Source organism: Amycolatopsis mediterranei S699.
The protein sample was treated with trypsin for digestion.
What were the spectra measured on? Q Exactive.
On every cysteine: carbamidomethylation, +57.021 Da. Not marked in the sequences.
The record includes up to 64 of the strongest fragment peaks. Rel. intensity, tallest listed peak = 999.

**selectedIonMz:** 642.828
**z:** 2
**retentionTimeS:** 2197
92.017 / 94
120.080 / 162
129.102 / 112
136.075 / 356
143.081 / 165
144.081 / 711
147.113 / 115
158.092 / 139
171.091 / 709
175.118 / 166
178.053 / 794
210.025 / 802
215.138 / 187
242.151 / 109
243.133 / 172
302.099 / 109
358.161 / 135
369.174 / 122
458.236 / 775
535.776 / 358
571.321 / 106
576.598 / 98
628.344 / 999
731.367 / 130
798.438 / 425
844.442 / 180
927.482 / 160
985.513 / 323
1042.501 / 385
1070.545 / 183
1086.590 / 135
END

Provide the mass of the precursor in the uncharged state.
In daltons, 1283.641, from (m/z − 1.00728) × 2.

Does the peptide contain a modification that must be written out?
No reportable modification.

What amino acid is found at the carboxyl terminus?
The residue is arginine (R).

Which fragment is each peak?
158.09 y1-NH3, 175.12 y1, 215.14 a2, 243.13 b2, 302.10 internal DEG, 358.16 b3, 458.24 y4, 571.32 y5, 628.34 y6, 798.44 y8, 927.48 y9, 1042.50 y10

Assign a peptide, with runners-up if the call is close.
IEDEGIGIPADR
Certainty: 0.99
Alternative assignments: n/a